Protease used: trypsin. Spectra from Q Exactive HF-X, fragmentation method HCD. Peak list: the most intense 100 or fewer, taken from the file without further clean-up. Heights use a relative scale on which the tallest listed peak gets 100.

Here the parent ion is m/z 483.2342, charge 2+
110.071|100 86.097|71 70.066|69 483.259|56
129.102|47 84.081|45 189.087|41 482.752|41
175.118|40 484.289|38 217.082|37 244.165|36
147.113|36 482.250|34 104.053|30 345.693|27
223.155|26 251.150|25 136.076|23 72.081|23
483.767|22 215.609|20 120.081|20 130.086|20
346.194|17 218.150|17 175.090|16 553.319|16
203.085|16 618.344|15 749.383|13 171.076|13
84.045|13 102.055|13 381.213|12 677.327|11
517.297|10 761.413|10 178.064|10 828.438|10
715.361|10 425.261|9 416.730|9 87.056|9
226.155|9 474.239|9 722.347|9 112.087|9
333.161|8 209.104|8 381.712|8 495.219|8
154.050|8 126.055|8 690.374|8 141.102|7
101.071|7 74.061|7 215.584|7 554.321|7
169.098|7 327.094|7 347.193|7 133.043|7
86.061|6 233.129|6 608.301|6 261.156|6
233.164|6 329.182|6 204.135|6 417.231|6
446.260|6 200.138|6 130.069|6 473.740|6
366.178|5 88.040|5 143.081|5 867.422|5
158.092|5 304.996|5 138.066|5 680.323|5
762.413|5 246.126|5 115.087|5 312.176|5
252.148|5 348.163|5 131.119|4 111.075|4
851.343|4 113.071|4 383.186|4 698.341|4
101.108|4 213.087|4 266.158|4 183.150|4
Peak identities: 147.113 -> y1, 218.150 -> y2, 347.193 -> y3, 446.260 -> y4, 517.297 -> y5, 618.344 -> y6, 749.383 -> y7, 217.082 -> b2, 129.102 -> y1-H2O, 130.086 -> y1-NH3, 200.138 -> y2-H2O, 329.182 -> y3-H2O, 189.087 -> a2, 72.081 -> V immonium, 74.061 -> T immonium, 84.045 -> E-H2O immonium, 84.081 -> K-NH3 immonium, 101.108 -> K immonium, 102.055 -> E immonium, 104.053 -> M immonium
Sequence: SEMTAVEAK
Probability: 99%
Monoisotopic mass: 964.4535 Da
Intensity explained: 26%
Backbone bonds with an ion: 7 of 8
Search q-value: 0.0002
Measured neutral mass: 964.454 Da